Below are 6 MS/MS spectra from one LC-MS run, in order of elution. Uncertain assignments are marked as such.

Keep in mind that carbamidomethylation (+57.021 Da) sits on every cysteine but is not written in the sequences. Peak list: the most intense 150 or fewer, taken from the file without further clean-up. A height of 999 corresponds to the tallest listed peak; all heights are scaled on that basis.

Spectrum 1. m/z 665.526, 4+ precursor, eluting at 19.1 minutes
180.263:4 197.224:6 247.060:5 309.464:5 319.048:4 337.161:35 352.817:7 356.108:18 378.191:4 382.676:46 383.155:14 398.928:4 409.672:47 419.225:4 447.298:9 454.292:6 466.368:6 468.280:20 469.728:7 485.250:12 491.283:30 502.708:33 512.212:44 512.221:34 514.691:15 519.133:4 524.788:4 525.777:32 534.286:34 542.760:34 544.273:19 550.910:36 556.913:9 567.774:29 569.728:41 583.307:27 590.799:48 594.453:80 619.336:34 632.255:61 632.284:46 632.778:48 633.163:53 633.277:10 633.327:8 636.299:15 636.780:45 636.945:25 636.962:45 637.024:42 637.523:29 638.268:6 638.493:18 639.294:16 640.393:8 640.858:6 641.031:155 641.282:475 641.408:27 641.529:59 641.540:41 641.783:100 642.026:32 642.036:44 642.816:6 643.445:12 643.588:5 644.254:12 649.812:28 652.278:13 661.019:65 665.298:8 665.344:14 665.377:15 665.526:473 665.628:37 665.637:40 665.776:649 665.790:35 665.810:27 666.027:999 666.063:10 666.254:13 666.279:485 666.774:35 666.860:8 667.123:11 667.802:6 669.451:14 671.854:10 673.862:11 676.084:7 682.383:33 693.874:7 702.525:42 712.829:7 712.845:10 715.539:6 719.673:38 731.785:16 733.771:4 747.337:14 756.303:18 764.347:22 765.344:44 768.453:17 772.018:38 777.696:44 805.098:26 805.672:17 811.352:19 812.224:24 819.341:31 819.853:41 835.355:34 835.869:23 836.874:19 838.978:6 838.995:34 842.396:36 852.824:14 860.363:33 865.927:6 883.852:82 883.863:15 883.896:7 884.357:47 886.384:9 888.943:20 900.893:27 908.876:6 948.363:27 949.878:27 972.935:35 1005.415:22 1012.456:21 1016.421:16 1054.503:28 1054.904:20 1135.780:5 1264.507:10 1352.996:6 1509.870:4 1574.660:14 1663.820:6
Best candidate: DDEEKPKIEDVGS[Phospho]DEEDDSGKDK
Certainty: 90%
Other contenders: nothing close
Stretches of unproven order: D1-K7, D10-V11, G12-D14, S19-K23
Peak assignments: y7(2+) at 382.676, internal PKIE at 468.280, b8-17(2+) at 469.728, y9-18(2+) at 502.708, y5 at 534.286, b9(2+) at 542.760, internal PKIED at 583.307, y12-98(2+) at 632.255, y6-17 at 632.284, prec-98(4+) at 641.031, b11(2+) at 649.812, prec-18(4+) at 661.019, prec(4+) at 665.526, prec(4+) M+1 at 665.776, prec(4+) M+2 at 666.027, prec(4+) M+3 at 666.279, internal PKIEDV at 682.383, b13-98(2+) at 712.829, y7 at 764.347, b14(2+) at 819.341, b7 at 842.396, y15(2+) at 852.824, y16-98(2+) at 860.363, b15(2+) at 883.852, b15(2+) M+1 at 884.357, b16(2+) at 948.363, y18-98(2+) at 972.935, y9-17 at 1005.415, b18-17(2+) at 1054.904

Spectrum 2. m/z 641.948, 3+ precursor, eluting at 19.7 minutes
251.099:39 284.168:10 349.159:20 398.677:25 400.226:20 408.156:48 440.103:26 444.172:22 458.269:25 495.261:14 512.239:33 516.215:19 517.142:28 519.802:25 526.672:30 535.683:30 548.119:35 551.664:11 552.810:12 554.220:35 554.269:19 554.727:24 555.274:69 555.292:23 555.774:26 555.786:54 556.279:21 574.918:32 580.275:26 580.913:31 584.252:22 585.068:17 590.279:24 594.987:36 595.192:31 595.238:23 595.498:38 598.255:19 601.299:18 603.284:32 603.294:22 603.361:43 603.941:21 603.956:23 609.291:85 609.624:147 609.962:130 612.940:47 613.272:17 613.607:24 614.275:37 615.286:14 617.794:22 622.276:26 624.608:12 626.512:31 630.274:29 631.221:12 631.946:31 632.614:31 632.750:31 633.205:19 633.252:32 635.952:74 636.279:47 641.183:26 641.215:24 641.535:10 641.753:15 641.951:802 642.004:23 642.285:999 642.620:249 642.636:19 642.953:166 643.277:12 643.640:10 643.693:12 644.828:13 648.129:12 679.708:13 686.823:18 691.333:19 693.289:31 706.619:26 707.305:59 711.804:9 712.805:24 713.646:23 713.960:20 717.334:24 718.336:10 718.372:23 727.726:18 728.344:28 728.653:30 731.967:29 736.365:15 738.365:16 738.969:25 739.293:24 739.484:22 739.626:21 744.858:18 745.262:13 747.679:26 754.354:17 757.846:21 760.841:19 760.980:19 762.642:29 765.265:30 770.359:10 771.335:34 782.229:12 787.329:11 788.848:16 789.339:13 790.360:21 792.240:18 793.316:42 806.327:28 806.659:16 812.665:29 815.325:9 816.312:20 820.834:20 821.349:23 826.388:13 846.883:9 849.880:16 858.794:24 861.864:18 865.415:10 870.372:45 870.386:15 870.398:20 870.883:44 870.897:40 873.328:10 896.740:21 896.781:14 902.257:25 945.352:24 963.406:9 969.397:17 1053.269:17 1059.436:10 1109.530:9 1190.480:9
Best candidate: SPYGSRS[Phospho]PFEHSVEHK
Certainty: 65%
Other contenders: SPYGS[Phospho]RSPFEHSVEHK - 15%; SPY[Phospho]GSRSPFEHSVEHK - 5%; none of these - 15%
Localization is not certain.
From protein: Chromodomain-helicase-DNA-binding protein 1 (CHD1, O14646); Taxon: Homo sapiens
Peak assignments (first sequence): y2 at 284.168, b7(2+) at 408.156, y4-17 at 495.261, y9(2+) at 555.274, y9(2+) M+1 at 555.774, y9(2+) M+2 at 556.279, prec-98(3+) at 609.291, prec-98(3+) M+1 at 609.624, prec-98(3+) M+2 at 609.962, y15(3+) at 612.940, y15(3+) M+1 at 613.272, y15(3+) M+2 at 613.607, b11-98(2+) at 614.275, prec-18(3+) at 635.952, prec(3+) at 641.951, prec(3+) M+1 at 642.285, prec(3+) M+2 at 642.620, prec(3+) M+3 at 642.953, b7-98 at 717.334, b7-98 M+1 at 718.336, y6-18 at 718.372, y6 at 736.365, y13(2+) at 788.848, b14(2+) at 820.834, y14-17(2+) at 861.864, y7 at 865.415, y14(2+) at 870.372, b9 at 1059.436, y9 at 1109.530

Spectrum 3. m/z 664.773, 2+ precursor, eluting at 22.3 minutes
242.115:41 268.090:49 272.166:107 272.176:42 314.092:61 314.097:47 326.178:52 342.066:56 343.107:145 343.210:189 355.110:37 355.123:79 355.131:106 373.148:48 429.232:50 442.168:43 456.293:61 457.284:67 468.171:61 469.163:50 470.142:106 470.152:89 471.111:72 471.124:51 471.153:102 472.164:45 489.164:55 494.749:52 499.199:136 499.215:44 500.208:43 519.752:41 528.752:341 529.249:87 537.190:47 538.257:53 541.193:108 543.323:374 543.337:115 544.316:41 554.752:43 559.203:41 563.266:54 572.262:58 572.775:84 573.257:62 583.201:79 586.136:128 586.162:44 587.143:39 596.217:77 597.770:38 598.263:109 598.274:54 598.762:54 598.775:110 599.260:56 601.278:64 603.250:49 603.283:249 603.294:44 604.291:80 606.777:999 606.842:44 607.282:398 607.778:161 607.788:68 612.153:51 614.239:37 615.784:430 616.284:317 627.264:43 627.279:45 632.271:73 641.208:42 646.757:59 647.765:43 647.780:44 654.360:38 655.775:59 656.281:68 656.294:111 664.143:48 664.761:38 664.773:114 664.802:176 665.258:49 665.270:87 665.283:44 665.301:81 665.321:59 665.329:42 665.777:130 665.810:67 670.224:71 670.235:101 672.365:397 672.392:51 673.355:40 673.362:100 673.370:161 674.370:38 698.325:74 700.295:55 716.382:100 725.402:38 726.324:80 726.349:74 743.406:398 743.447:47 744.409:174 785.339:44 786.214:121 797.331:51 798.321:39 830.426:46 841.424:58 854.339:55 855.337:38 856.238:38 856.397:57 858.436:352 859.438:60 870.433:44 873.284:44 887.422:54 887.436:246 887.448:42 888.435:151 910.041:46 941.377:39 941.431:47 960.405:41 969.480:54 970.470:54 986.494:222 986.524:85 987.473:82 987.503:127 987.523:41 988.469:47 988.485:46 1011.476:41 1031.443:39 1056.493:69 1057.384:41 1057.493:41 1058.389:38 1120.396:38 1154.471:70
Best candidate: SSS[Phospho]EDAESLAPR
Certainty: 90%
Other contenders: nothing close
From protein: La-related protein 7 (LARP7, Q4G0J3); Taxon: Homo sapiens; Stretches of unproven order: P11-R12
Peak assignments: y2 at 272.176, y3-17 at 326.178, b3 at 342.066, y3 at 343.210, y4 at 456.293, b4 at 471.111, y10-98(2+) at 528.752, y10-98(2+) M+1 at 529.249, y5 at 543.323, b6-98 at 559.203, y11-98(2+) at 572.262, b5 at 586.136, b5 M+1 at 587.143, prec-98(2+) at 615.784, prec-98(2+) M+1 at 616.284, y6-18 at 654.360, prec-18(2+) at 655.775, prec-18(2+) M+1 at 656.281, prec(2+) at 664.773, prec(2+) M+1 at 665.270, y6 at 672.365, y6 M+1 at 673.362, y6 M+2 at 674.370, y7-18 at 725.402, y7 at 743.406, y7 M+1 at 744.409, b7 at 786.214, y8 at 858.436, y8 M+1 at 859.438, y9-18 at 969.480, y9 at 987.473, y9 M+1 at 988.469, y10-98 at 1056.493, b10 at 1057.384, y10-98 M+1 at 1057.493, b10 M+1 at 1058.389, y10 at 1154.471

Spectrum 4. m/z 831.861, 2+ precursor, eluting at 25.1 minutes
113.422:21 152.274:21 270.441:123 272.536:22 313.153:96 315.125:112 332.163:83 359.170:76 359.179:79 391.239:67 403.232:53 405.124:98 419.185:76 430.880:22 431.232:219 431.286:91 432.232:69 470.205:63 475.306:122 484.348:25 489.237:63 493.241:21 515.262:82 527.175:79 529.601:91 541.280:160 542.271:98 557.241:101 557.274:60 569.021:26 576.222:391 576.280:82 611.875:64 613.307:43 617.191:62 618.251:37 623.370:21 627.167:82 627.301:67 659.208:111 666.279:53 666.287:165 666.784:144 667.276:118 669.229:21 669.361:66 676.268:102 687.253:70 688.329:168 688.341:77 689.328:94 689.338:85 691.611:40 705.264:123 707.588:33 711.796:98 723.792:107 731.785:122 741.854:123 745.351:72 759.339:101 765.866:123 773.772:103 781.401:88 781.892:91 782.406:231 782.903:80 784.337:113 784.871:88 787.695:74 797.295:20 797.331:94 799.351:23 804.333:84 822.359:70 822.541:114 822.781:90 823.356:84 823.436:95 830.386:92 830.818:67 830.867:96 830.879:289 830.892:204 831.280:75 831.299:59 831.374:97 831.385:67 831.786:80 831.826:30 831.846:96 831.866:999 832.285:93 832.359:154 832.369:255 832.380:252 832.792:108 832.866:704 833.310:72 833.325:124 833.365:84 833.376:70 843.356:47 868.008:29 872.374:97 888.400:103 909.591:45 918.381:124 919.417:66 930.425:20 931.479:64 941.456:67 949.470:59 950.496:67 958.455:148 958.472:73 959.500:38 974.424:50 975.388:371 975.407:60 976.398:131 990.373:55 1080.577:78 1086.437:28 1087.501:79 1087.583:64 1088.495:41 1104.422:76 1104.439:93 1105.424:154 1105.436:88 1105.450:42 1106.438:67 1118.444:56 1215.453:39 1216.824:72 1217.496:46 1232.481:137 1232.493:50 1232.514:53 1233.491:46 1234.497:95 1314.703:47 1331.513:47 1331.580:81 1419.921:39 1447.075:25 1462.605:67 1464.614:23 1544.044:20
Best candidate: TVMVQEGNVESAY[Phospho]R
Certainty: 99%
Other contenders: nothing close
From protein: Small ribosomal subunit protein bS21m (MRPS21, P82921); Taxon: Homo sapiens; Stretches of unproven order: T1-V2, S11-R14
Peak assignments: b3 at 332.163, b4 at 431.232, b4 M+1 at 432.232, b5-18 at 541.280, b5-17 at 542.271, y4 at 576.222, y11(2+) at 666.287, y11(2+) M+1 at 666.784, y5-18 at 687.253, b6 at 688.329, b6 M+1 at 689.328, b6 M+1 at 689.338, y5 at 705.264, b7 at 745.351, y6 at 804.333, prec-17(2+) at 823.356, prec(2+) at 831.866, prec(2+) M+1 at 832.369, y7 at 918.381, b9-17 at 941.456, b9 at 958.472, y8 at 975.388, y8 M+1 at 976.398, y9-18 at 1086.437, b10 at 1087.501, y9 at 1104.439, y9 M+1 at 1105.436, y9 M+1 at 1105.450, y9 M+2 at 1106.438, y10-17 at 1215.453, y10 at 1232.493, y10 M+1 at 1233.491, y11 at 1331.580, y12 at 1462.605

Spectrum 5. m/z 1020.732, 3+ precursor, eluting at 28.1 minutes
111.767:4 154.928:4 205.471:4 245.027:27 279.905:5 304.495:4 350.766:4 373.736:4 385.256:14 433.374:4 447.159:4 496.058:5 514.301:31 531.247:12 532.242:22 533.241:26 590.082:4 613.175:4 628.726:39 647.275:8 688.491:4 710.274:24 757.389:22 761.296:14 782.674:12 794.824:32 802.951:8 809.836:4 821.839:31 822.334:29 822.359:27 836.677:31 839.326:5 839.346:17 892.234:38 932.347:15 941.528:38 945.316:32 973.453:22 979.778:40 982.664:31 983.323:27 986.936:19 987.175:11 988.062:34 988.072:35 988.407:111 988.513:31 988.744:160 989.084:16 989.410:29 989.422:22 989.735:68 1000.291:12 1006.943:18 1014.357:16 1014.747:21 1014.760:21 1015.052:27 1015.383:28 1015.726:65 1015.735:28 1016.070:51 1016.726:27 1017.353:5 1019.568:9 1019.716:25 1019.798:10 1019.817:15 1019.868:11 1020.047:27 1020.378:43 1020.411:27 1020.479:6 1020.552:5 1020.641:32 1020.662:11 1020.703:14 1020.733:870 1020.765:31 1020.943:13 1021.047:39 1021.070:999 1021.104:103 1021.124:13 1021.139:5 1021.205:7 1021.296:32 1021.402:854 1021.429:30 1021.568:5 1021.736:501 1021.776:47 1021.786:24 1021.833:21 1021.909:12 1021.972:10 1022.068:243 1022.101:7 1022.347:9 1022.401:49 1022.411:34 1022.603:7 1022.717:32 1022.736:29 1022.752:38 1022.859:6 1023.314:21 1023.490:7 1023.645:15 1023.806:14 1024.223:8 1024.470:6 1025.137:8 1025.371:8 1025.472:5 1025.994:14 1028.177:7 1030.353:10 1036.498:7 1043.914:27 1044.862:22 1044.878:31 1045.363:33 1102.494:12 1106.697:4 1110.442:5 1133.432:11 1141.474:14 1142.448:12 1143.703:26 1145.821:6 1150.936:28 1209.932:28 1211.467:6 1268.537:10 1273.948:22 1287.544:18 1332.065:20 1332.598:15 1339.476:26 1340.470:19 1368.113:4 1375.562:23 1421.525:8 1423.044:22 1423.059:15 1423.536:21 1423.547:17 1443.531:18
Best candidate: SQSDLDDQHDYDSVAS[Phospho]DEDTDQEPLR
Certainty: 40%
Other contenders: SQSDLDDQHDY[Phospho]DSVASDEDTDQEPLR - 35%; SQSDLDDQHDYDS[Phospho]VASDEDTDQEPLR - 10%; none of these - 15%
Localization is not certain.
From protein: ARF GTPase-activating protein GIT1 (GIT1, Q9Y2X7); Taxon: Homo sapiens
Peak assignments (first sequence): y3 at 385.256, y4 at 514.301, b5 at 531.247, b12(2+) at 710.274, y6 at 757.389, b7 at 761.296, y8 at 973.453, prec-98(3+) at 988.072, prec-98(3+) M+1 at 988.407, prec-98(3+) M+2 at 988.744, prec-98(3+) M+3 at 989.084, prec-18(3+) at 1014.747, prec-17(3+) at 1015.052, prec-17(3+) M+1 at 1015.383, prec-17(3+) M+2 at 1015.726, prec(3+) at 1020.733, y9 at 1102.494, b21(2+) at 1209.932, b22(2+) at 1273.948, y24(2+) at 1423.044, y24(2+) M+1 at 1423.536, y24(2+) M+1 at 1423.547, b25(2+) at 1443.531

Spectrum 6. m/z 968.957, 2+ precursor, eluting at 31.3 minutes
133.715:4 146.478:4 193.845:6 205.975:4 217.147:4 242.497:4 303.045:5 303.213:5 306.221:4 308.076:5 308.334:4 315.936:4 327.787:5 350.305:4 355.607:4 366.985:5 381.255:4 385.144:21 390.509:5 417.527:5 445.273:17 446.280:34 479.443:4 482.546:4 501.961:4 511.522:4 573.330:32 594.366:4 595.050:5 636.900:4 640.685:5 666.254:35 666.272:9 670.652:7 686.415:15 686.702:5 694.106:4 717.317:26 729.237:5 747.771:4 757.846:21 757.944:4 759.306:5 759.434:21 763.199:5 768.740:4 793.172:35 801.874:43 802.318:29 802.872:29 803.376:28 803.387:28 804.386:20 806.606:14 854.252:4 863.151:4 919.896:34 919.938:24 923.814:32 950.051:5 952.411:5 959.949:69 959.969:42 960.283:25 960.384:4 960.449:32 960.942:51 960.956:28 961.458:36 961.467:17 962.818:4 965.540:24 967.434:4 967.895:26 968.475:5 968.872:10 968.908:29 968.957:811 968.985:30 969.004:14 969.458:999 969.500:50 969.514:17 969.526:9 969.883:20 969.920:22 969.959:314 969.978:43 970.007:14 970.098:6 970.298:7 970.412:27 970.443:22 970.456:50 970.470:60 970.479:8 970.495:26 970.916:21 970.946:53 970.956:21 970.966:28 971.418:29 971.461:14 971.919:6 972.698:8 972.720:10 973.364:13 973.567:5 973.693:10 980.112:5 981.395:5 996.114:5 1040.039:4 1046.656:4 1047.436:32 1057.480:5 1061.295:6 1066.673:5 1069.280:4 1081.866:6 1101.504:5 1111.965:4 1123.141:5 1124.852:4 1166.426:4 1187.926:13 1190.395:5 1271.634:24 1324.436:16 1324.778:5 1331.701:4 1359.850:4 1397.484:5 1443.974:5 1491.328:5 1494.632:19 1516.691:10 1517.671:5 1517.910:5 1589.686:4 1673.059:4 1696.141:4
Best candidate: HATIY[Phospho]PTEEELQAVQK
Certainty: 90%
Other contenders: nothing close
From protein: Zinc finger RNA-binding protein (ZFR, Q96KR1); Taxon: Homo sapiens; Stretches of unproven order: H1-I4, P6-E10, A13-K16
Peak assignments: y4 at 445.273, y5 at 573.330, b5 at 666.254, y6 at 686.415, y12(2+) at 757.846, prec-18(2+) at 959.949, y11 at 1271.634

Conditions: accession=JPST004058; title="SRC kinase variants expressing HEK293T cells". Sample origin: Homo sapiens. The proteins underwent trypsin digestion.